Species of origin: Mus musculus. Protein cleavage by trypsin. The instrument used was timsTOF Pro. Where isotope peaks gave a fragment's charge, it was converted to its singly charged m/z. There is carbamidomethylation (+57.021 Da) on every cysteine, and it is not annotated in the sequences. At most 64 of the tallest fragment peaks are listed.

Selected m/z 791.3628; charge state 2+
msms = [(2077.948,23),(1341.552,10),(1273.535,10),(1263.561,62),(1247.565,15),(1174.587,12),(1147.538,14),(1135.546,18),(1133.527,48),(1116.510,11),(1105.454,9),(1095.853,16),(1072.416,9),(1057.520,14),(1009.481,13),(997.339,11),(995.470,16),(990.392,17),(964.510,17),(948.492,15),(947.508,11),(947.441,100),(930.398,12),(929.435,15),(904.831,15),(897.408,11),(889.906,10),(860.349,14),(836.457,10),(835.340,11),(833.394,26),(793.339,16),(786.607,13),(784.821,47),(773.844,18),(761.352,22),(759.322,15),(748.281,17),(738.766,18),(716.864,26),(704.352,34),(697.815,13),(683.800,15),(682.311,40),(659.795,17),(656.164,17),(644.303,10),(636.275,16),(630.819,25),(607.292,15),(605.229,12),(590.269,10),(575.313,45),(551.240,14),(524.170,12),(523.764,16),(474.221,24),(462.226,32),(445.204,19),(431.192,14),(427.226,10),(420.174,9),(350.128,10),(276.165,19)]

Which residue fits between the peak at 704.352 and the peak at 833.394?
The observed gap, 129.042, agrees with the residue mass of glutamate (E), 129.043.

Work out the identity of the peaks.
276.165 y2, 462.226 y4, 575.313 y5, 704.352 y6, 833.394 y7, 947.441 y8, 474.221 y8++, 1133.527 y9, 445.204 y4-NH3, 929.435 y8-H2O, 930.398 y8-NH3, 1116.510 y9-NH3, 431.192 b4-H2O, 860.349 b7-H2O, 990.392 b8-NH3

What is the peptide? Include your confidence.
GYVEWNEEIGETR, probability 99%

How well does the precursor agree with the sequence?
The m/z should be 791.3626 in theory, so the error is +0.2 ppm.

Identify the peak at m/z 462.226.
That's y4 at m/z 462.226, in other words the last 4 residues (GETR), charge 1+.